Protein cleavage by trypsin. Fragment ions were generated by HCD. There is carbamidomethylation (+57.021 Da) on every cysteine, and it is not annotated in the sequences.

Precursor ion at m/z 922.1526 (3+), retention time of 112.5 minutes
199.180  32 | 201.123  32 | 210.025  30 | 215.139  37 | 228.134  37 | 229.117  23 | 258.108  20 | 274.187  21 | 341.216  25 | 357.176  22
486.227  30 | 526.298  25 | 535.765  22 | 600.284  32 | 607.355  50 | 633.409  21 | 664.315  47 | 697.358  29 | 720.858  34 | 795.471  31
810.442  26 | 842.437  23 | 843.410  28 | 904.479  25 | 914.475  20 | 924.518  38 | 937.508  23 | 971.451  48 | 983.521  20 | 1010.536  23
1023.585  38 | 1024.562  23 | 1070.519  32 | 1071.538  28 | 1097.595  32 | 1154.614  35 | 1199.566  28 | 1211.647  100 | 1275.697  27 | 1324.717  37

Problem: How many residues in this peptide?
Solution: Peptide length = 25 residues.

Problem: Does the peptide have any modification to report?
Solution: None to report.

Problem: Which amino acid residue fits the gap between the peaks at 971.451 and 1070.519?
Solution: Gap: 99.068 | Match: valine (V) | Residue mass: 99.068

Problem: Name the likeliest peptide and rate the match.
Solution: ATGREQEAQVEQLLGMVEGLVLEHK
Confidence: 90%
Alternative assignments: none close

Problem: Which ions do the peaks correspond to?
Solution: {"y4": 526.298, "y7": 795.471, "y8": 924.518, "y9": 1023.585, "y10": 1154.614, "y11": 1211.647, "y12": 1324.717, "b9": 971.451, "b9(2+)": 486.227, "b10": 1070.519, "b10(2+)": 535.765, "b11": 1199.566, "b11(2+)": 600.284, "b12(2+)": 664.315, "b13(2+)": 720.858, "y5-18": 607.355, "internal VE-28": 201.123, "internal QV": 228.134, "internal VE": 229.117, "internal EQ": 258.108, "internal QVE": 357.176}

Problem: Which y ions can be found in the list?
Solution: y4, y7, y8, y9, y10, y11 and y12.

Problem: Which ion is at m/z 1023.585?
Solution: m/z 1023.585 is y9: the last 9 residues (VEGLVLEHK), charge 1+.